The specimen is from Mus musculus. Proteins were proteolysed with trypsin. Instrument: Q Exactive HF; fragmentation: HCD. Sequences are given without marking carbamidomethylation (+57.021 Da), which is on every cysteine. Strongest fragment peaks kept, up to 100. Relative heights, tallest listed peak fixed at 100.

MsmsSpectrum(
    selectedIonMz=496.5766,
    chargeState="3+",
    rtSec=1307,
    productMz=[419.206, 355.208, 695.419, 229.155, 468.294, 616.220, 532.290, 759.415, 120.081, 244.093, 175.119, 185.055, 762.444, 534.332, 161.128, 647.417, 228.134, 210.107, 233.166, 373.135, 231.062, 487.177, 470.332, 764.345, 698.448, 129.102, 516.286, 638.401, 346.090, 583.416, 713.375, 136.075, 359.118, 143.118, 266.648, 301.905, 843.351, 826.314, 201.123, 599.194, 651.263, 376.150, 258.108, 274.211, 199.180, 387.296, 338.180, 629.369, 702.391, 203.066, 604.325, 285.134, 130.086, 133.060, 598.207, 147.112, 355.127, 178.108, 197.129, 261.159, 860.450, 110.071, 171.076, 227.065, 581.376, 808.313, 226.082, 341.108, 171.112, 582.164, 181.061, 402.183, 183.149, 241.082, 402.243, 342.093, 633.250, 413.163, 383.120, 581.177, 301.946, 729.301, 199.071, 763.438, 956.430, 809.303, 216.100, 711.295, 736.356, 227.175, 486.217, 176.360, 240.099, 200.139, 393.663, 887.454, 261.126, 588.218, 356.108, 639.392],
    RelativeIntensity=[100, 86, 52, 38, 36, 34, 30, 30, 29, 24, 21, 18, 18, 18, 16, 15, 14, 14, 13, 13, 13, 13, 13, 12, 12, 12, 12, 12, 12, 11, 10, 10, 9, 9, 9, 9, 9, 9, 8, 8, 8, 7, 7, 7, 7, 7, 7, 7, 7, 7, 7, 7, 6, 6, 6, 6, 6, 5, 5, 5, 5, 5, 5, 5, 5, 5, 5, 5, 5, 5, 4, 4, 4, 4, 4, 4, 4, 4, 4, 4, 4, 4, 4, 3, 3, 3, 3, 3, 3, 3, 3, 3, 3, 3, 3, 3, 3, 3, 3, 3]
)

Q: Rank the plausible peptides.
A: NEDQEIGGIIPM(+15.99)R [very strong]

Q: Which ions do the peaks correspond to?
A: y3 (419.206) | y3-CH4SO (355.208) | y7-CH4SO (695.419) | y4-CH4SO (468.294) | b5 (616.220) | y4 (532.290) | y7 (759.415) | b2 (244.093) | y1 (175.119) | internal IGG (228.134) | y3^2+ (210.107) | internal EDQ (373.135) | b4 (487.177) | y6-CH4SO (638.401) | b3 (359.118) | y4^2+ (266.648) | b8 (843.351) | b8-NH3 (826.314) | b5-NH3 (599.194) | y6 (702.391) | b5-H2O (598.207) | internal EDQ-H2O (355.127) | y3-CH4SO^2+ (178.108) | b2-NH3 (227.065) | y5-CH4SO (581.376) | b2-H2O (226.082) | b3-H2O (341.108) | y3-NH3 (402.183) | b3-NH3 (342.093) | b6 (729.301) | b9 (956.430) | a2 (216.100) | b6-H2O (711.295) | internal DQEI (486.217)

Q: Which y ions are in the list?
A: y1, y3, y4, y6 and y7.